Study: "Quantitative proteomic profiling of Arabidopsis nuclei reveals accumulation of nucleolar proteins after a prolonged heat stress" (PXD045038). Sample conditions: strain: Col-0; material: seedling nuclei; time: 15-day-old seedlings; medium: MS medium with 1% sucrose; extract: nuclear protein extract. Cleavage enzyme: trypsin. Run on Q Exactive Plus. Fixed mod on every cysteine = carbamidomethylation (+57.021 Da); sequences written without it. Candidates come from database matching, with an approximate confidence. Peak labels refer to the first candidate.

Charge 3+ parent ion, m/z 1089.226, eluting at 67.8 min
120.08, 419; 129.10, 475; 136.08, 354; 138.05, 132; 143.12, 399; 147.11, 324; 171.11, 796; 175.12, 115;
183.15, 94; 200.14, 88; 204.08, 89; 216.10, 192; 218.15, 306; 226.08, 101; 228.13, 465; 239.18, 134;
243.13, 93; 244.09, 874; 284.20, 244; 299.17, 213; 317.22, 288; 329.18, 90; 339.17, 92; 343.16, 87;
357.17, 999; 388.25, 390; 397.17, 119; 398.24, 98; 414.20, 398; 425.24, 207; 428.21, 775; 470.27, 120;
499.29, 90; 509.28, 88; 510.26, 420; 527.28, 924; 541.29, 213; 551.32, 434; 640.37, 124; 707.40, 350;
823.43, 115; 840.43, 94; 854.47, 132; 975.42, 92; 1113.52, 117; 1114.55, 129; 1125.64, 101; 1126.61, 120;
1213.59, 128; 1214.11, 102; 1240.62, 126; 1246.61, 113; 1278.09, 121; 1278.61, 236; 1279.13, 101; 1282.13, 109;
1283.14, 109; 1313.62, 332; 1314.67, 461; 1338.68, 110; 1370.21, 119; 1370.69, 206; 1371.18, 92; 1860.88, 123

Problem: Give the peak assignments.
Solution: y1 +K 147.11 | y2 +A 218.15 | y3 +V 317.22 | y4 +A 388.25 | y5 +Y 551.32 | y7 +GV 707.40 | y8 +F 854.47 | y11 +TGL 1125.64 | y15^2+ 823.43 | y20^2+ 1113.52 | y22^2+ +SI 1213.59 | y24^2+ +AE 1313.62 | y25^2+ +I 1370.21 | b2 +VA 171.11 | b3 +I 284.20 | b4 +N 398.24 | b5 +E 527.28 | b6 +I 640.37 | b8 +AE 840.43 | y1-H2O 129.10 | y2-H2O 200.14 | b5-H2O 509.28 | b5-NH3 510.26 | b12-H2O 1240.62 | a2 143.12 | a5 499.29 | internal-NT 216.10 | internal-NE-H2O 226.08 | internal-IN 228.13 | internal-EI 243.13 | internal-NE 244.09 | internal-AIN 299.17 | internal-INE-H2O 339.17 | internal-INE 357.17 | internal-AINE 428.21 | immonium F 120.08 | immonium Y 136.08

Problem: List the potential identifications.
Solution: VAINEIAESIM(ox)AFNTNYKDTGLFGVYAVAK (confidence 0.99)

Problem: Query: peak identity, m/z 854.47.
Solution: At m/z 854.47 the ion is y8, which denotes the last 8 residues (FGVYAVAK), charge 1+.

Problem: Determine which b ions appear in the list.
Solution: b2, b3, b4, b5, b6 and b8.

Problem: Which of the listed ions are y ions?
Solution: y1, y2, y3, y4, y5, y7, y8, y11, y15, y20, y22, y24 and y25.

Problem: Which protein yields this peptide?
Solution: Probable mitochondrial-processing peptidase subunit beta, mitochondrial (MPPbeta, Q42290), residues 383 to 412; it is shared, with other genes numbering 1.